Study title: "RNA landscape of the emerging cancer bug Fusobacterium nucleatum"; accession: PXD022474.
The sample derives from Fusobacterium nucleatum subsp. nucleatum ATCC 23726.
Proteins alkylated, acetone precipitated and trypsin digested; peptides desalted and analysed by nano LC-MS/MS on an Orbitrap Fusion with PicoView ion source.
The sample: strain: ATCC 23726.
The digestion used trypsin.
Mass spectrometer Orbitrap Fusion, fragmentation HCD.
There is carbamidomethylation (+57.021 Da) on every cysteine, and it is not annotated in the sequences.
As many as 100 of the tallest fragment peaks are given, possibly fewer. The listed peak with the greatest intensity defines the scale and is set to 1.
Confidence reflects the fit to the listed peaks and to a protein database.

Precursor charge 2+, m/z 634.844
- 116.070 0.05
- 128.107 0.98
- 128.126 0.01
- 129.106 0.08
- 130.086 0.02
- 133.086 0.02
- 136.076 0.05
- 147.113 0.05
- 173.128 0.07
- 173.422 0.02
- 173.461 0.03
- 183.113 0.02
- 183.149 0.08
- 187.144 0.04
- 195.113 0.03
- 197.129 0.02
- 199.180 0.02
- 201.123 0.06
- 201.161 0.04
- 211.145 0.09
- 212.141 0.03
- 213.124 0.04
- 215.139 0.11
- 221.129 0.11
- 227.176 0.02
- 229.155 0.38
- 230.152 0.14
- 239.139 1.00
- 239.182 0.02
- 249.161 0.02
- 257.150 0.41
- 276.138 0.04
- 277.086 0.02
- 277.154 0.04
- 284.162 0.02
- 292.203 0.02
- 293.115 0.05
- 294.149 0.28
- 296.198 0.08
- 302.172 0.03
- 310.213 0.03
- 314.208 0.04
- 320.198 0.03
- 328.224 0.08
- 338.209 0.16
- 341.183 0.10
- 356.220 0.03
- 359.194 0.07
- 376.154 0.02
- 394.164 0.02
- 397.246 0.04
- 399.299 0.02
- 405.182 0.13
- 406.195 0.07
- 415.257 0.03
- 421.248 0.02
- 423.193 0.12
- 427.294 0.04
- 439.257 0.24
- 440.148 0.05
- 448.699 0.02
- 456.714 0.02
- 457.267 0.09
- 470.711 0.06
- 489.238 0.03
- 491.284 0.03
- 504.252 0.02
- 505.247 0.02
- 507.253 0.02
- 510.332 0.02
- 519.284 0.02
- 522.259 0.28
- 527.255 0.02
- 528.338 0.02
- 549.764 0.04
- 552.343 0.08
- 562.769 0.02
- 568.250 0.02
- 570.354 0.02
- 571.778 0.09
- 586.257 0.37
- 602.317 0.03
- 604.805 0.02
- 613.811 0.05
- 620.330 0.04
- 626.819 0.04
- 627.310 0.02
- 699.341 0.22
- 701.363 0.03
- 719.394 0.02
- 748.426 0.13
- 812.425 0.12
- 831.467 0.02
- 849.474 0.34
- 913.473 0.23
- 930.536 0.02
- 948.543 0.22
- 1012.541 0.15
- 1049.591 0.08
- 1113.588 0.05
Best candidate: (+42.01)-ITVTLIYEM(+15.99)K
Chance of being right: 90%
Elemental formula: C58H97N11O18S | Cleavages seen: 9 of 9 | Protein: Acetyl-CoA C-acetyltransferase (atoB, D5RE94) | Location: 366-375 | Protein's organism: Fusobacterium nucleatum
What each peak is: 128.107 = a1 | 130.086 = y1-NH3 | 136.076 = Imm-Y | 147.113 = y1 | 173.128 = internal-TV-CO | 183.113 = internal-TV-H2O | 187.144 = internal-TL-CO | 197.129 = internal-TL-H2O | 199.180 = internal-LI-CO | 201.123 = internal-TV | 215.139 = internal-TL | 227.176 = internal-LI | 229.155 = a2 | 230.152 = y2-CH4SO | 239.139 = b2-H2O | 249.161 = internal-IY-CO | 257.150 = b2 | 276.138 = y2-H2O | 277.086 = internal-EM(+15.99) | 277.154 = internal-IY | 284.162 = internal-TVT-H2O | 293.115 = internal-YE | 294.149 = y2 | 296.198 = internal-VTL-H2O | 302.172 = internal-TVT | 314.208 = internal-VTL | 328.224 = a3 | 338.209 = b3-H2O | 356.220 = b3 | 359.194 = y3-CH4SO | 405.182 = y3-H2O | 415.257 = internal-TVTL | 423.193 = y3 | 427.294 = internal-VTLI | 439.257 = b4-H2O | 440.148 = internal-YEM(+15.99) | 457.267 = b4 | 519.284 = internal-LIYE | 522.259 = y4-CH4SO | 552.343 = b5-H2O | 568.250 = y4-H2O | 570.354 = b5 | 586.257 = y4 | 699.341 = y5 | 748.426 = y6-CH4SO | 812.425 = y6 | 849.474 = y7-CH4SO | 913.473 = y7 | 948.543 = y8-CH4SO | 1012.541 = y8 | 1049.591 = y9-CH4SO | 1113.588 = y9